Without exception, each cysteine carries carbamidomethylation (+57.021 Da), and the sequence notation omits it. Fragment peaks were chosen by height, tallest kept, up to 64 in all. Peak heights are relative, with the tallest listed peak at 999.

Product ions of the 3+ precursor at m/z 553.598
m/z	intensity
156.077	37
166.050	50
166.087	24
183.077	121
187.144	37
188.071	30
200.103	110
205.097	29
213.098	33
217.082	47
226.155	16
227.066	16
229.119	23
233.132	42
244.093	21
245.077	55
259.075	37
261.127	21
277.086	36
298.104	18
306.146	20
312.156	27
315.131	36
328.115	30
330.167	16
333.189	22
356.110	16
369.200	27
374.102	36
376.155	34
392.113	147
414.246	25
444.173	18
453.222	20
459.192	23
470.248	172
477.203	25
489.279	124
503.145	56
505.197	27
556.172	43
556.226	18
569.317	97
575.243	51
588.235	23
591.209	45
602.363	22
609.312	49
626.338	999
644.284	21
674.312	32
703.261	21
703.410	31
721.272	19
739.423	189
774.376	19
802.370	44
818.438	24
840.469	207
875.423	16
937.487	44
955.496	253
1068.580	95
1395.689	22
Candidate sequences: {"AQDEM(+15.99)IDTIGVTRGH": "99%"}
Modified residues: oxidation on M5
Chemical formula: C67H111N21O26S
Calculated monoisotopic mass: 1657.7730 Da
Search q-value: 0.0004
Fragment assignments: y1 156.077, y2 213.098, y3 369.200, y4 470.248, y5 569.317, y6 626.338, y7 739.423, y8 840.469, y9 955.496, y10 1068.580, b2 200.103, b3 315.131, b4 444.173, b5 591.209, y4-NH3 453.222, y6-NH3 609.312, y9-H2O 937.487, y13-CH4SO 1395.689, b2-NH3 183.077, b3-NH3 298.104, internal DT 217.082, internal DE-H2O 227.066, internal ID 229.119, internal M(+15.99)I-CO 233.132, internal QD 244.093, internal DE 245.077, internal EM(+15.99)-H2O 259.075, internal M(+15.99)I 261.127, internal EM(+15.99) 277.086, internal IDT-H2O 312.156, internal IDT 330.167, internal DEM(+15.99)-H2O 374.102, internal M(+15.99)ID 376.155, internal DEM(+15.99) 392.113, internal GVTR 414.246, internal M(+15.99)IDT 477.203, internal DEM(+15.99)I 505.197

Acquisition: The sample was obtained from Caenorhabditis elegans. Sample details: strain: syp-4::ha(ie29); gfp::cosa-1(meIs8); genotype: HA-tagged SYP-4, GFP-tagged COSA-1; material: meiotic nuclei from germline; time: young adult (48 hours after L1); medium: peptone-enriched nematode growth medium with E. coli OP50; treatment: bait: anti-HA antibody (SYP-4::HA); extract: anti-HA immunoprecipitation, in-gel digestion. The proteins had been digested by chymotrypsin.